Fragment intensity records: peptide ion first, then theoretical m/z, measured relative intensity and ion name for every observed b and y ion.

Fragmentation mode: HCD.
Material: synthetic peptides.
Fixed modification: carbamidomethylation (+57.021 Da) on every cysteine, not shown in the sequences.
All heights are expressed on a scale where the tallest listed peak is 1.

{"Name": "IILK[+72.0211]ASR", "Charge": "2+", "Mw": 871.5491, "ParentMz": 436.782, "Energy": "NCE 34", "data": {"175.119": [0.13, "y1+"], "227.175": [0.16, "b2+"], "262.151": [0.04, "y2+"], "267.156": [0.01, "y4++"], "323.698": [0.04, "y5++"], "333.188": [0.14, "y3+"], "340.259": [0.01, "b3+"], "380.240": [0.01, "y6++"], "533.304": [0.30, "y4+"], "646.388": [1.00, "y5+"], "759.472": [0.22, "y6+"]}}

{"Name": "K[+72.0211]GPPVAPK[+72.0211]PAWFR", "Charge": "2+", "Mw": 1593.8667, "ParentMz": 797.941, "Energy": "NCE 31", "data": {"175.119": [0.08, "y1+"], "258.145": [0.16, "b2+"], "322.187": [0.06, "y2+"], "355.198": [0.22, "b3+"], "452.250": [0.04, "b4+"], "460.266": [0.01, "b8++"], "487.266": [0.04, "y7++"], "508.267": [0.04, "y3+"], "522.785": [0.02, "y8++"], "551.319": [0.13, "b5+"], "572.319": [0.01, "y9++"], "579.304": [0.01, "y4+"], "620.846": [0.06, "y10++"], "622.356": [0.11, "b6+"], "669.372": [1.00, "y11++"], "676.357": [0.17, "y5+"], "697.883": [0.01, "y12++"], "719.409": [0.01, "b7+"], "876.473": [0.02, "y6+"], "919.525": [0.01, "b8+"], "973.525": [0.58, "y7+"], "1044.562": [0.37, "y8+"], "1143.631": [0.08, "y9+"], "1240.684": [0.25, "y10+"], "1273.694": [0.01, "b11+"], "1337.736": [0.08, "y11+"], "1394.758": [0.04, "y12+"], "1420.762": [0.01, "b12+"]}}

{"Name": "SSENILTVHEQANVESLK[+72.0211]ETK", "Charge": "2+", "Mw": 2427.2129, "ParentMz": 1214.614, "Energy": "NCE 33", "data": {"147.113": [0.28, "y1+"], "248.160": [1.00, "y2+"], "377.203": [0.52, "y3+"], "418.157": [1.00, "b4+"], "531.241": [0.99, "b5+"], "577.319": [0.76, "y4+"], "644.325": [0.33, "b6+"], "777.435": [0.60, "y6+"], "906.478": [0.35, "y7+"], "1584.786": [0.87, "y13+"]}}

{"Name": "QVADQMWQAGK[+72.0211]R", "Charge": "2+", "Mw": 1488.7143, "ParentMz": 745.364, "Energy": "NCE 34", "data": {"175.119": [0.81, "y1+"], "228.134": [0.40, "b2+"], "375.235": [0.06, "y2+"], "414.198": [0.15, "b4+"], "432.257": [0.28, "y3+"], "503.294": [0.52, "y4+"], "631.352": [0.34, "y5+"], "817.432": [0.94, "y6+"], "948.472": [0.50, "y7+"], "1076.531": [0.43, "y8+"], "1191.557": [0.35, "y9+"], "1262.595": [1.00, "y10+"]}}

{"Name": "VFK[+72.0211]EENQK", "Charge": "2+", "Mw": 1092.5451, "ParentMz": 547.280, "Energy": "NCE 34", "data": {"147.113": [0.12, "y1+"], "247.144": [0.12, "b2+"], "275.171": [0.06, "y2+"], "389.214": [0.21, "y3+"], "424.211": [0.15, "y6++"], "447.260": [0.12, "b3+"], "497.746": [0.27, "y7++"], "518.257": [0.23, "y4+"], "647.299": [0.70, "y5+"], "847.416": [1.00, "y6+"], "994.484": [0.34, "y7+"]}}

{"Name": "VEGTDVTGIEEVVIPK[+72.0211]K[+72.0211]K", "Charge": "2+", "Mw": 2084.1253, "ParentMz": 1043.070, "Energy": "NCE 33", "data": {"147.113": [0.04, "y1+"], "229.118": [0.09, "b2+"], "286.140": [0.03, "b3+"], "347.229": [0.22, "y2+"], "387.187": [0.02, "b4+"], "502.214": [0.09, "b5+"], "547.345": [0.06, "y3+"], "601.283": [0.02, "b6+"], "644.398": [1.00, "y4+"], "702.330": [0.02, "b7+"], "757.482": [0.16, "y5+"], "759.352": [0.02, "b8+"], "856.550": [0.08, "y6+"], "872.436": [0.02, "b9+"], "955.619": [0.04, "y7+"], "993.536": [0.02, "y17++"], "1084.661": [0.07, "y8+"], "1130.521": [0.04, "b11+"], "1213.704": [0.13, "y9+"], "1229.590": [0.25, "b12+"], "1326.788": [0.02, "y10+"], "1383.809": [0.10, "y11+"], "1484.857": [0.06, "y12+"], "1583.925": [0.03, "y13+"]}}

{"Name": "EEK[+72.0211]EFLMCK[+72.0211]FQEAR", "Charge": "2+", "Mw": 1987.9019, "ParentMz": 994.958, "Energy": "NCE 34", "data": {"175.119": [1.00, "y1+"], "246.156": [0.62, "y2+"], "259.092": [0.10, "b2+"], "375.199": [0.23, "y3+"], "459.209": [0.49, "b3+"], "503.257": [0.27, "y4+"], "505.740": [0.36, "y7++"], "588.251": [0.11, "b4+"], "650.326": [0.51, "y5+"], "850.442": [0.40, "y6+"]}}

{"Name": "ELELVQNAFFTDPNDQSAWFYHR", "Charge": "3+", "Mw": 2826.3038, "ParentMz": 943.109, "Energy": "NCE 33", "data": {"175.119": [0.36, "y1+"], "243.134": [0.52, "b2+"], "312.178": [0.20, "y2+"], "372.177": [0.46, "b3+"], "475.241": [0.29, "y3+"], "485.261": [0.11, "b4+"], "622.310": [0.36, "y4+"], "710.823": [0.24, "y11++"], "808.389": [0.31, "y5+"], "879.426": [0.18, "y6+"], "965.929": [0.03, "y15++"], "966.458": [0.36, "y7+"], "1044.536": [0.05, "b9+"], "1094.517": [0.40, "y8+"], "1209.544": [0.15, "y9+"], "1292.652": [0.23, "b11+"], "1323.587": [0.11, "y10+"], "1420.639": [1.00, "y11+"], "1535.666": [0.13, "y12+"], "1636.714": [0.13, "y13+"], "1783.782": [0.08, "y14+"]}}

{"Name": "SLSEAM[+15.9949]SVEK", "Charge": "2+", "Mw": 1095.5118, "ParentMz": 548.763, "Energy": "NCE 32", "data": {"147.113": [0.21, "y1+"], "201.123": [0.85, "b2+"], "276.155": [0.13, "y2+"], "288.155": [0.10, "b3+"], "340.668": [0.01, "y6++"], "417.198": [0.04, "b4+"], "448.705": [0.02, "y8++"], "462.256": [0.20, "y4+"], "488.235": [0.05, "b5+"], "609.291": [0.12, "y5+"], "635.271": [0.01, "b6+"], "680.328": [0.38, "y6+"], "809.371": [0.19, "y7+"], "821.371": [0.01, "b8+"], "896.403": [1.00, "y8+"]}}

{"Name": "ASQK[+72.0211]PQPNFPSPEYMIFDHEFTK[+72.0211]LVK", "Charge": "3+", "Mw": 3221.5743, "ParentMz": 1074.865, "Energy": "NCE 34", "data": {"147.113": [0.40, "y1+"], "159.076": [0.13, "b2+"], "244.129": [0.13, "b4++"], "246.181": [0.21, "y2+"], "287.135": [0.36, "b3+"], "359.265": [0.28, "y3+"], "405.211": [0.11, "b7++"], "487.251": [1.00, "b4+"], "537.303": [0.10, "y8++"], "559.381": [0.16, "y4+"], "584.293": [0.30, "b10++"], "660.429": [0.19, "y5+"], "712.362": [0.13, "b6+"], "807.497": [0.25, "y6+"], "936.540": [0.37, "y7+"], "984.992": [0.45, "y15++"], "1028.508": [0.10, "y16++"], "1073.599": [0.58, "y8+"], "1077.035": [0.60, "y17++"], "1150.569": [0.13, "y18++"], "1188.626": [0.39, "y9+"], "1256.117": [0.52, "y20++"], "1335.694": [0.55, "y10+"], "1448.778": [0.30, "y11+"], "1579.819": [0.19, "y12+"], "1968.978": [0.26, "y15+"]}}

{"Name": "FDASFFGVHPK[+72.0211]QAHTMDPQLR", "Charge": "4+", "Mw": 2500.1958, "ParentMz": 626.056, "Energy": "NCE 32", "data": {"175.119": [0.13, "y1+"], "257.161": [0.02, "y4++"], "263.103": [0.68, "b2+"], "288.203": [0.01, "y2+"], "314.674": [0.01, "y5++"], "334.140": [0.10, "b3+"], "399.533": [0.01, "y10+++"], "416.262": [0.01, "y3+"], "421.172": [0.06, "b4+"], "466.238": [0.01, "y11+++"], "498.589": [0.02, "y12+++"], "499.248": [0.03, "y8++"], "513.314": [1.00, "y4+"], "534.766": [0.02, "y9++"], "544.275": [0.08, "y13+++"], "568.240": [0.01, "b5+"], "577.298": [0.02, "y14+++"], "596.305": [0.02, "y15+++"], "598.796": [0.01, "y10++"], "628.341": [0.06, "y5+"], "645.328": [0.15, "y16+++"], "653.317": [0.01, "b11++"], "694.351": [0.10, "y17+++"], "698.854": [0.04, "y11++"], "715.309": [0.01, "b6+"], "717.346": [0.06, "b12++"], "723.362": [0.11, "y18+++"], "747.041": [0.19, "y19+++"], "747.380": [0.56, "y12++"], "752.865": [0.01, "b13++"], "759.382": [0.09, "y6+"], "776.369": [0.02, "b20+++"], "785.383": [0.12, "y20+++"], "815.910": [0.19, "y13++"], "860.429": [0.20, "y7+"], "865.444": [0.04, "y14++"], "893.954": [0.12, "y15++"], "967.489": [0.13, "y16++"], "997.488": [0.05, "y8+"], "1041.023": [0.05, "y17++"], "1068.526": [0.02, "y9+"], "1196.584": [0.03, "y10+"], "1396.700": [0.01, "y11+"], "1493.753": [0.02, "y12+"], "1630.812": [0.01, "y13+"]}}